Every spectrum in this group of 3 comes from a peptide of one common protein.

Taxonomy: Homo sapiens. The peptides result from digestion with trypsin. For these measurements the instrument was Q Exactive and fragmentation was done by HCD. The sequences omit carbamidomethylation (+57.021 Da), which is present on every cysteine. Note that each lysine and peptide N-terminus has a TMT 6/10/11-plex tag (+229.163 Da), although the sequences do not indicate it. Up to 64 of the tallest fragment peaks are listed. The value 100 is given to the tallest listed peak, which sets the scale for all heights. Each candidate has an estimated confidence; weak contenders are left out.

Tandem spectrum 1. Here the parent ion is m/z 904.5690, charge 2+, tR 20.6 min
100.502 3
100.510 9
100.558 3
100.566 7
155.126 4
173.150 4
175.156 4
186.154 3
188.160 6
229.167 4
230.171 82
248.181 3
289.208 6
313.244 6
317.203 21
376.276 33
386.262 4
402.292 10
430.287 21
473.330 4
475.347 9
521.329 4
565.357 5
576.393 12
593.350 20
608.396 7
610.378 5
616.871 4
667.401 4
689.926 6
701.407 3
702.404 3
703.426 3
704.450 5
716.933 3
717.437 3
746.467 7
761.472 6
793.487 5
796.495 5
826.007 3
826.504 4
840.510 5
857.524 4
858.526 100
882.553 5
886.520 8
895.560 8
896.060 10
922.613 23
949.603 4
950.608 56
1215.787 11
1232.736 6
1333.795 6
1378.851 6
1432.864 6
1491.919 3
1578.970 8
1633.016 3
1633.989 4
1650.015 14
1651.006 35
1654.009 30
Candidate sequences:
1. SIYKPGQTVK (confidence 99%)
Labelled peaks:
- cleaved tag, 230.171
- a1, 289.208
- b1, 317.203
- y1, 376.276
- a2, 402.292
- b2, 430.287
- y2, 475.347
- int. YK, 521.329
- a3, 565.357
- y3, 576.393
- b3, 593.350
- y7(2+), 608.396
- b7(2+), 616.871
- b8(2+), 667.401
- y8(2+), 689.926
- y4, 704.450
- b9(2+), 716.933
- b9(2+) isotope, 717.437
- y9(2+), 746.467
- y5, 761.472
- y6-H2O, 840.510
- y6, 858.526
- precursor-H2O(2+), 895.560
- precursor-NH3(2+), 896.060
- a4, 922.613
- b4, 950.608
- y7, 1215.787
- b7, 1232.736
- b8, 1333.795
- y8, 1378.851
- b9, 1432.864
- y9, 1491.919

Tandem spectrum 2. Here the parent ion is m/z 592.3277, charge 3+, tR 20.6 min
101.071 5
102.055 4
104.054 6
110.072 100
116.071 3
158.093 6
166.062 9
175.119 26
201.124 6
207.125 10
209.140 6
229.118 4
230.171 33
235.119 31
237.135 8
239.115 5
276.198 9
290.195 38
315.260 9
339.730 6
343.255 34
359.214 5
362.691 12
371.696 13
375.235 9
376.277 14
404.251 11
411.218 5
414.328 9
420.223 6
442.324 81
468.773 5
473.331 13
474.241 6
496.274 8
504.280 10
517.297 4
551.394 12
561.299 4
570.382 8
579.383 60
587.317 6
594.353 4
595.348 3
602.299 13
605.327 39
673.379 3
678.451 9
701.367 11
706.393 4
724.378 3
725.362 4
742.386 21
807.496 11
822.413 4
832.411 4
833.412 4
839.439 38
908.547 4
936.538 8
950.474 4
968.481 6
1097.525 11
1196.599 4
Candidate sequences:
1. LVHVEEPHTETVR (confidence 99%)
Labelled peaks:
- imm(E), 102.055
- imm(H), 110.072
- y1-NH3, 158.093
- y1, 175.119
- int. TV, 201.124
- int. PH-CO, 207.125
- int. VH-CO, 209.140
- int. VE, 229.118
- cleaved tag, 230.171
- int. PH, 235.119
- int. VH, 237.135
- int. HT, 239.115
- b3(2+), 290.195
- a1, 315.260
- b4(2+), 339.730
- b1, 343.255
- y6-H2O(2+), 362.691
- y6(2+), 371.696
- y3, 375.235
- b5(2+), 404.251
- y7-H2O(2+), 411.218
- a2, 414.328
- y7(2+), 420.223
- b2, 442.324
- b6(2+), 468.773
- y4, 504.280
- b7(2+), 517.297
- a3, 551.394
- b3, 579.383
- y5-H2O, 587.317
- y5, 605.327
- b4, 678.451
- y6-H2O, 724.378
- y6-NH3, 725.362
- y6, 742.386
- b5, 807.496
- y7-NH3, 822.413
- y7, 839.439
- a6, 908.547
- b6, 936.538
- y8-H2O, 950.474
- y8, 968.481
- y9, 1097.525
- y10, 1196.599
Probable co-eluting peptide: EDQVMQQNPPK/3 at m/z 591.32, with y1 376.277, y2 473.331, b2 474.241, y3 570.382, b3 602.299, b4 701.367, b5 832.411

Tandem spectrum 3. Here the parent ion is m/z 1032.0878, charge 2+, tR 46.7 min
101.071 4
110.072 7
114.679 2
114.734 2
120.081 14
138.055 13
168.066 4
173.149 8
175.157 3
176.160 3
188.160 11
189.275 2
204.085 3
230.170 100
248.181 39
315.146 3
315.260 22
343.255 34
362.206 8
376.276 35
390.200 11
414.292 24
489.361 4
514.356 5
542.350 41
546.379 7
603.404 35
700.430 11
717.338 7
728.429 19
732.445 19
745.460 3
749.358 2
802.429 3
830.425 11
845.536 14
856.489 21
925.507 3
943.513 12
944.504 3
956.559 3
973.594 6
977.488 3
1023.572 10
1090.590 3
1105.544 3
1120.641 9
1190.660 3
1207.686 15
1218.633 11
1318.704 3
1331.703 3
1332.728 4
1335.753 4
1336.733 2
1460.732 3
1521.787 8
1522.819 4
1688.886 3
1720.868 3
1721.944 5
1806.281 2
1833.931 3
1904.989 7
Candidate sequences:
1. IAQWQSFQLEGGLK (confidence 99%)
Labelled peaks:
- imm(Q), 101.071
- imm(F), 120.081
- cleaved tag, 230.170
- int. QW, 315.146
- a1, 315.260
- b1, 343.255
- y1, 376.276
- b2, 414.292
- y2, 489.361
- a3, 514.356
- b3, 542.350
- y3, 546.379
- y4, 603.404
- a4, 700.430
- b4, 728.429
- y5, 732.445
- y6, 845.536
- b5, 856.489
- b6-H2O, 925.507
- b6, 943.513
- y7-NH3, 956.559
- y7, 973.594
- precursor-NH3(2+), 1023.572
- b7, 1090.590
- y9-NH3, 1190.660
- y9, 1207.686
- b8, 1218.633
- y10, 1335.753

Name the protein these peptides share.
Alpha-2-macroglobulin (A2M, P01023).

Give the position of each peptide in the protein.
SIYKPGQTVK (136-145), IAQWQSFQLEGGLK (175-188), LVHVEEPHTETVR (720-732).

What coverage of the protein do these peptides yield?
The covered part amounts to 37 of 1474 residues (3%).